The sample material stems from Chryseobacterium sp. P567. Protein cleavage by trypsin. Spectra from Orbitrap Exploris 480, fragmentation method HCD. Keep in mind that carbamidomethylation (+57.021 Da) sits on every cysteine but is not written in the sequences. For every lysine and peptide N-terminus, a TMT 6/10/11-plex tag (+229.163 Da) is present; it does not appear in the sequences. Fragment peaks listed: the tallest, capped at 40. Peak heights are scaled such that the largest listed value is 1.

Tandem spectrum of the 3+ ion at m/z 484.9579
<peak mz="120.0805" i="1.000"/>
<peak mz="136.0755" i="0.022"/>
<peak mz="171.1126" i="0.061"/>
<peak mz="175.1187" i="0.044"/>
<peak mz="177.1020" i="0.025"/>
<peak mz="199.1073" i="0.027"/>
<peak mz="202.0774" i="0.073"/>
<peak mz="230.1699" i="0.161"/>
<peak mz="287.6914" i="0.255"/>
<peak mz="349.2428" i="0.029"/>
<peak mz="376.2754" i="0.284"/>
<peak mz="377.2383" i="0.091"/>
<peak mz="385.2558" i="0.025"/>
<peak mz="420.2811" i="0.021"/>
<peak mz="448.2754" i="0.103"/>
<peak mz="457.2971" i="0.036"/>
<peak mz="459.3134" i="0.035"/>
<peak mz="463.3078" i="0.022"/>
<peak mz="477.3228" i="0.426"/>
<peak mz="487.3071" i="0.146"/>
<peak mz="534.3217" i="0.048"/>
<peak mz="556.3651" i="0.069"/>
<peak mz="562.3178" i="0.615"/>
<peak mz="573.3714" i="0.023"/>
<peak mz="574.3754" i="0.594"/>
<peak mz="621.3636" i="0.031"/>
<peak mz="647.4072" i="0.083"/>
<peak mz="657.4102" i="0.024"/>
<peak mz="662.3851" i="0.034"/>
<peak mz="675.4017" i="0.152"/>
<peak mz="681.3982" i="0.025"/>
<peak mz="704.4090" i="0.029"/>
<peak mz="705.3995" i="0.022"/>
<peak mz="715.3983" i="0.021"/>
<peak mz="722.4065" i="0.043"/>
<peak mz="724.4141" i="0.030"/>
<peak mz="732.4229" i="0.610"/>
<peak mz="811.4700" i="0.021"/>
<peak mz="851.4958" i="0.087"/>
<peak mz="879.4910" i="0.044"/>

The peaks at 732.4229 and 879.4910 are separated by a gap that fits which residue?
The spacing of 147.0681 matches phenylalanine (F), whose residue mass is 147.0684.

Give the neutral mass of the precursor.
1451.852 Da = 3 × (m/z − 1.00728).

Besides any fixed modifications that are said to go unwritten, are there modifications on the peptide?
Nope.

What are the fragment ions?
376.2754 y1, 477.3228 y2, 574.3754 y3, 287.6914 y3++, 377.2383 b1, 448.2754 b2, 562.3178 b3, 675.4017 b4, 732.4229 b5, 879.4910 b6, 459.3134 y2-H2O, 556.3651 y3-H2O, 715.3983 b5-NH3, 349.2428 a1, 420.2811 a2, 534.3217 a3, 647.4072 a4, 851.4958 a6, 171.1126 internal LG, 199.1073 internal PT, 120.0805 imm F, 230.1699 intact tag

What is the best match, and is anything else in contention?
#1 FANLGFPTK	high

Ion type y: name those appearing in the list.
y1, y2 and y3.

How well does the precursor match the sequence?
Compared with the calculated m/z (484.9587), the error amounts to -1.6 ppm.

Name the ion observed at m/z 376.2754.
The annotation at m/z 376.2754 is y1, which stands for the last residue (K), charge 1+.